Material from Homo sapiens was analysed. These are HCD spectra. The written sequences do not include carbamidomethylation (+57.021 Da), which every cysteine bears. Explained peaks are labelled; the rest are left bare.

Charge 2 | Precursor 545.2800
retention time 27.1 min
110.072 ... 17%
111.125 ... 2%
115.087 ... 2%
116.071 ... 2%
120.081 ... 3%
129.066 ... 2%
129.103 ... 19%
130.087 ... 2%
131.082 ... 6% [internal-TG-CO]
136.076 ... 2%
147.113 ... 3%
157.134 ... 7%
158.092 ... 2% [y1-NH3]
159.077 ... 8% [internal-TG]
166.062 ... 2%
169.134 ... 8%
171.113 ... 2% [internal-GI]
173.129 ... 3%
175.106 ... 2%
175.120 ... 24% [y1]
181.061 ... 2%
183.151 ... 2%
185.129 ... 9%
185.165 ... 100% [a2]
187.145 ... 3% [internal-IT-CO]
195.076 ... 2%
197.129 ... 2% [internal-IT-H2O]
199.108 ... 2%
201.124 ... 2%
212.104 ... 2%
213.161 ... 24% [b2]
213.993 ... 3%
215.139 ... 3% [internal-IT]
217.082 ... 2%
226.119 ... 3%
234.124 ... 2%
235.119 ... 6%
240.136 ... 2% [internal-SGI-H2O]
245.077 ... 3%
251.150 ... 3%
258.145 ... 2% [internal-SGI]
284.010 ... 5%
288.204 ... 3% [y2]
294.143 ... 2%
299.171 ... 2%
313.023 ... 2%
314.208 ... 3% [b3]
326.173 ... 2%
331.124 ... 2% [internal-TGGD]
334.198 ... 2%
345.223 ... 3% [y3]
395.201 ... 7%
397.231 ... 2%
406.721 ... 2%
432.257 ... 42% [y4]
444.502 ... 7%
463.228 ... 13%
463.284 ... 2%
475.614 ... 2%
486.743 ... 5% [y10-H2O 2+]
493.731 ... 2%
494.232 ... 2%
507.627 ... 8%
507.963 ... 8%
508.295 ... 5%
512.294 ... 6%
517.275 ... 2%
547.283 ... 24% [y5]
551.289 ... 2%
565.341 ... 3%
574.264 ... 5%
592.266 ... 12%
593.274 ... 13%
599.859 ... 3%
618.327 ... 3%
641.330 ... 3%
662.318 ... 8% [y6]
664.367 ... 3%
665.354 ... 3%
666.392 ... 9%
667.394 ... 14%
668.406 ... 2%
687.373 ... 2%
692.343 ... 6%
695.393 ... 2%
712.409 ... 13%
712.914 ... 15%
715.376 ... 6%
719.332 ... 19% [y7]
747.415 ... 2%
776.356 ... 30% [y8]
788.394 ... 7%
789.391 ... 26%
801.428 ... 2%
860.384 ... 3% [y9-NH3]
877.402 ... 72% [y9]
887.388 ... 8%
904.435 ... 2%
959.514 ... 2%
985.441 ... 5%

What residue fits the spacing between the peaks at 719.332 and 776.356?
They sit 57.024 apart, and that matches glycine (G) (residue mass 57.021).

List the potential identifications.
VITGGDDSGIR
Estimated probability: 99%

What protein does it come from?
tRNA (34-2'-O)-methyltransferase regulator WDR6 (WDR6, Q9NNW5), residues 313 to 323.

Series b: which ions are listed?
b2 and b3.

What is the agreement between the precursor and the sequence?
Compared with the calculated m/z (545.2804), the error amounts to -0.7 ppm.

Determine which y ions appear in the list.
y1, y2, y3, y4, y5, y6, y7, y8 and y9.